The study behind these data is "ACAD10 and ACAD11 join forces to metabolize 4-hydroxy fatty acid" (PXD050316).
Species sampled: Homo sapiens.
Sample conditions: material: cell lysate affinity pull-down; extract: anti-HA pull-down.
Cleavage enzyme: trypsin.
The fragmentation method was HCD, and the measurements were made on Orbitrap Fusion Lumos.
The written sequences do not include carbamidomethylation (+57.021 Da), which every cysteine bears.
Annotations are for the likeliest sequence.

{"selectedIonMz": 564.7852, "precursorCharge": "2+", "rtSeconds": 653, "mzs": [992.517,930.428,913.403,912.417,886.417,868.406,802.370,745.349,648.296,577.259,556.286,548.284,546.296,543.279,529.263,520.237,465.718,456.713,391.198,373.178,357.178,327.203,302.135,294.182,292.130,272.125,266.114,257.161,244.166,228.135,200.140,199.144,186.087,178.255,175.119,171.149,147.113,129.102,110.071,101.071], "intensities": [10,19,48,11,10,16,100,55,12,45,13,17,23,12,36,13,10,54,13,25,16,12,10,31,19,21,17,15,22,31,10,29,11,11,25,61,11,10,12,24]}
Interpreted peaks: imm Q 101.071 | y1-H2O 129.102 | y1 147.113 | a2 171.149 | QG internal 186.087 | b2 199.144 | VQ-CO internal 200.140 | VQ internal 228.135 | b3 327.203 | y8^2 373.178 | y10-H2O^2 456.713 | y10^2 465.718 | y5 520.237 | y6 577.259 | y7 648.296 | y8 745.349 | y9 802.370 | y10-H2O 912.417 | y10-NH3 913.403 | y10 930.428
Candidates, best first: {"VVQGPAGGDNSK": "99%"}
Modified residues: none | Formula: C46H77N15O18 | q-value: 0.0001 | Species: Homo sapiens | Neutral mass: 1127.556 Da | Order not fixed by the main ion series: G8-S11